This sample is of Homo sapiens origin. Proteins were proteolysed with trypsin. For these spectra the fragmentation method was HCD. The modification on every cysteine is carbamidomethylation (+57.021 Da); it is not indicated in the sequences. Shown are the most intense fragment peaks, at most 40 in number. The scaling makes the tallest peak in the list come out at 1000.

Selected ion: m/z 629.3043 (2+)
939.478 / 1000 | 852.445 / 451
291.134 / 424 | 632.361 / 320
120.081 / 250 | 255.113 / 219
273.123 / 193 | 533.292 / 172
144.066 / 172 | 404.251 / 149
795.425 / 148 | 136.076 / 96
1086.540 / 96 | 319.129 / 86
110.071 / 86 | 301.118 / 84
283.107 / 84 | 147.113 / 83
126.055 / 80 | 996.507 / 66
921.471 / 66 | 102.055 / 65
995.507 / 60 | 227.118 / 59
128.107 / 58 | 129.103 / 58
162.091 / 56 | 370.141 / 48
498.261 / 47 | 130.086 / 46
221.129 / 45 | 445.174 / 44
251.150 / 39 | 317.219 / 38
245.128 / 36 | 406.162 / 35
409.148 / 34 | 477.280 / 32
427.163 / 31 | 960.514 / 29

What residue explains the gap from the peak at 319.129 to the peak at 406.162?
Gap 87.033: serine (S), residue mass 87.032.

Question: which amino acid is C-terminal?
Lysine, written K.

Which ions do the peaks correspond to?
[(147.113, "y1 +K"), (317.219, "y3 +GL"), (404.251, "y4 +S"), (533.292, "y5 +E"), (632.361, "y6 +V"), (795.425, "y7 +Y"), (852.445, "y8 +G"), (939.478, "y9 +S"), (1086.540, "y10 +F"), (319.129, "b2 +[+42.0106]-EF"), (406.162, "b3 +S"), (129.103, "y1-H2O"), (130.086, "y1-NH3"), (921.471, "y9-H2O"), (301.118, "b2-H2O"), (445.174, "b4-H2O"), (144.066, "a1"), (291.134, "a2"), (102.055, "immonium E"), (120.081, "immonium F"), (136.076, "immonium Y")]

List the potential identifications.
[+42.0106]-EFSGYVESGLK, near certain